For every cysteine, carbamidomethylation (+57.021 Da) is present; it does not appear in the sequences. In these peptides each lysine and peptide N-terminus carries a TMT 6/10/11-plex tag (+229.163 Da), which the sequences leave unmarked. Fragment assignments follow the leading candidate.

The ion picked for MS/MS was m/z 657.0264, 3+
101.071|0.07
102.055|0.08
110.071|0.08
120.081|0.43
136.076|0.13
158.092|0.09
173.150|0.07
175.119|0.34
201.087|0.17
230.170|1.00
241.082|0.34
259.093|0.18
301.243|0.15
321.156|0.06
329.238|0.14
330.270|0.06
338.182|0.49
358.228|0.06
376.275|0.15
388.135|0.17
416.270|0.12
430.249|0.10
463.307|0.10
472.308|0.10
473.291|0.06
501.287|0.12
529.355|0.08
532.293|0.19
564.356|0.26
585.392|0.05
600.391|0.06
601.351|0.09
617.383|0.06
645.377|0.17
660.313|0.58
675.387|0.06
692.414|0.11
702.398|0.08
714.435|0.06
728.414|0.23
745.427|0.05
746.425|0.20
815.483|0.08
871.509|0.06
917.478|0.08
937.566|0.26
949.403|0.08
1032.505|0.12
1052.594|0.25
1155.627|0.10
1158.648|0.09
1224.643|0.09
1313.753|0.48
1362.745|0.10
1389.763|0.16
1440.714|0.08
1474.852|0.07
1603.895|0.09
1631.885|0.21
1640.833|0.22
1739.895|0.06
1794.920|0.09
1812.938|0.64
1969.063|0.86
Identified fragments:
102.055: immonium E
136.076: immonium Y
158.092: y1-NH3
175.119: y1
230.170: tag ion
301.243: a1
321.156: y2-NH3
329.238: b1
338.182: y2
416.270: b2
529.355: b3
600.391: internal KIE
745.427: b5
917.478: b7
937.566: y5
1032.505: b8
1052.594: y6
1224.643: y8
1389.763: b9
1440.714: y10
1603.895: a11
1631.885: b11
1640.833: y12
1969.063: precursor
Best hit: VSISEGDDKIEYR (99%)
Modified residues: only the fixed ones | Chemical formula: C80[13C]8H143N19[15N]2O29 | Theoretical neutral mass: 1968.0570 Da | Precursor mass error: +0.2 ppm | Order not shown by the fragments: S4-E5, G6-D7, I10-E11

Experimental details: organism=Homo sapiens. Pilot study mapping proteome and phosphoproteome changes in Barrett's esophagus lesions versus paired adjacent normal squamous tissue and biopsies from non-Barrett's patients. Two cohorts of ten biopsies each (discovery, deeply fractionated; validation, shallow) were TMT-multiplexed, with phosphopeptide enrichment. Sample details: material: esophageal biopsy; multiplexed: Barrett's esophagus, paired adjacent normal and non-Barrett's control biopsies. Cleaved with trypsin. MS/MS acquired on Q Exactive HF-X. Fragment peaks have been charge-reduced to 1+ wherever their charge could be determined.